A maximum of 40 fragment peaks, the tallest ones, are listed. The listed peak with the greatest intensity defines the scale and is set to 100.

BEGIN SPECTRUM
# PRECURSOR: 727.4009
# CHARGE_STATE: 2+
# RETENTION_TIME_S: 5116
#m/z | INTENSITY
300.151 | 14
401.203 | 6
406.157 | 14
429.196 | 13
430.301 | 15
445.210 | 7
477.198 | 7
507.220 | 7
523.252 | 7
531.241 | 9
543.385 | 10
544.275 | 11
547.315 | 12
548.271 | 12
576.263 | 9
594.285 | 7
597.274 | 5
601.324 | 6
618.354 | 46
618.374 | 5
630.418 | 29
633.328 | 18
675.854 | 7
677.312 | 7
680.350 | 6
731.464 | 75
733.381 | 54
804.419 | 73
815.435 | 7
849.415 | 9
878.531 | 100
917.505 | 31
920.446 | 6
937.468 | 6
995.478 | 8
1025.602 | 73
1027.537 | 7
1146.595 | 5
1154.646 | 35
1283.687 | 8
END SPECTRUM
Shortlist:
#1 VAEEFFTSLGLIK | firm
Modified residues: none; Theoretical neutral mass: 1452.7864 Da; Precursor mass error: +0.6 ppm; Matched intensity: 53%; Order not fixed by the main ion series: V1-A2, G10-K13
What each peak is: 300.151 is b3, 401.203 is a4, 406.157 is internal EEF, 429.196 is b4, 430.301 is y4, 477.198 is internal AEEF, 543.385 is y5, 548.271 is a5, 576.263 is b5, 630.418 is y6, 731.464 is y7, 878.531 is y8, 1025.602 is y9, 1154.646 is y10, 1283.687 is y11
Likely co-fragmented peptide: SLAPYTTVFGTQLADATATVR (3+), giving 547.315 is y5, 618.354 is y6, 733.381 is y7, 804.419 is y8, 917.505 is y9

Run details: Proteins were subjected to digestion with trypsin. Analysis was carried out on timsTOF Pro.